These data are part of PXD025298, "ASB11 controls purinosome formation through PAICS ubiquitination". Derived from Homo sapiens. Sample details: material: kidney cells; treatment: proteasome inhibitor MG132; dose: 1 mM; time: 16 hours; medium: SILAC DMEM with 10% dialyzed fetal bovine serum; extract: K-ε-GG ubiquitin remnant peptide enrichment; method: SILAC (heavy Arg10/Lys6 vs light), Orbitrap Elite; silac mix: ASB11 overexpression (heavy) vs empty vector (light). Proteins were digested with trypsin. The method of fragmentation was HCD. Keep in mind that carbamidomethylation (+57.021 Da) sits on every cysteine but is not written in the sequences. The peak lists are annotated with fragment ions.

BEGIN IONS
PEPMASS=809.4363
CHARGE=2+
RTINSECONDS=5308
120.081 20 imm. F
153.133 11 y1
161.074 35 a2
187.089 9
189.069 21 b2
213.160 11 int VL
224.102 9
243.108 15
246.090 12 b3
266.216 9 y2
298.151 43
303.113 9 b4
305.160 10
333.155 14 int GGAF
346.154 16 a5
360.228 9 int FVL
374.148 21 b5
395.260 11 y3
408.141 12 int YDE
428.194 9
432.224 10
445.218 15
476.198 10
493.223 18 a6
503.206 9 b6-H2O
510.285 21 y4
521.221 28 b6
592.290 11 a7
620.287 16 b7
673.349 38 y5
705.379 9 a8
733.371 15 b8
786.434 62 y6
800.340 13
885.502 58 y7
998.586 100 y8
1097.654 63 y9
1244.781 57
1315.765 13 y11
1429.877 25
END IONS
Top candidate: GMGGAFVLVLYDEIK(+6.02)
ID confidence: moderate, 75%
Runners-up: GMGGAFVLVLYDELK(+6.02) (very weak, 20%)
Mass alone cannot separate the I and L versions.
Measured neutral mass: 1616.858 Da